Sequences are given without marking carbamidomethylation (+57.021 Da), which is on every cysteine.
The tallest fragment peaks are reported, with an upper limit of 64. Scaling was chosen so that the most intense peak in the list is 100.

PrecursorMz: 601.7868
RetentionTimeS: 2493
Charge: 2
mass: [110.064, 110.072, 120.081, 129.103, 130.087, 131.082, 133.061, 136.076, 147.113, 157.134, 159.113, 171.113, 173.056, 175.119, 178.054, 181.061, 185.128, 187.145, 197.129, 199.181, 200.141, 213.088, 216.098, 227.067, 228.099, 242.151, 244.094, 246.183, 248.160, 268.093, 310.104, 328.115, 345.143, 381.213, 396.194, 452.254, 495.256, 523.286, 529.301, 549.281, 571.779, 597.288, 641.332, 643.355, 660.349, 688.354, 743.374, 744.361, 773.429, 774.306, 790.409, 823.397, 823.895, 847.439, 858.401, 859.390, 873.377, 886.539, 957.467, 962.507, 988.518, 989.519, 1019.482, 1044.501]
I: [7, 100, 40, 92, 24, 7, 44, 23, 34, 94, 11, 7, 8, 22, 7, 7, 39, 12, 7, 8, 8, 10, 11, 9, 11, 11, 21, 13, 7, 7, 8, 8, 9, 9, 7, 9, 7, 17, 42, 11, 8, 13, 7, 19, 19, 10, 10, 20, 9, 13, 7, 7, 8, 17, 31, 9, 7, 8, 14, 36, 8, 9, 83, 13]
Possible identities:
1. GTSVNFSEFSK 0.99
Mods: none
Theoretical neutral mass: 1201.5615 Da
Precursor mass error: -2.1 ppm
Explained intensity: 25%
Cleavages seen: 7 of 10
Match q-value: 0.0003
Protein match: High mobility group protein B2 (hmgb2a, A0A8M1N808)
Taxon: Danio rerio
Observed mass: 1201.559 Da
Specificity: one end was not made by the enzyme
Order not shown by the fragments: G1-T2, S7-E8, F9-S10
Ions assigned:
147.113	y1
381.213	y3
597.288	y5
744.361	y6
858.401	y7
957.467	y8
1044.501	y9
129.103	y1-H2O
130.087	y1-NH3
228.099	b3-H2O
131.082	a2
120.081	immonium F

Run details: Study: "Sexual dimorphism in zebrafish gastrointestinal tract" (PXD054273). The analysed material came from Danio rerio. The sample: material: gastrointestinal tract. Protease used: trypsin. Precursors were fragmented using HCD; instrument: Q Exactive HF.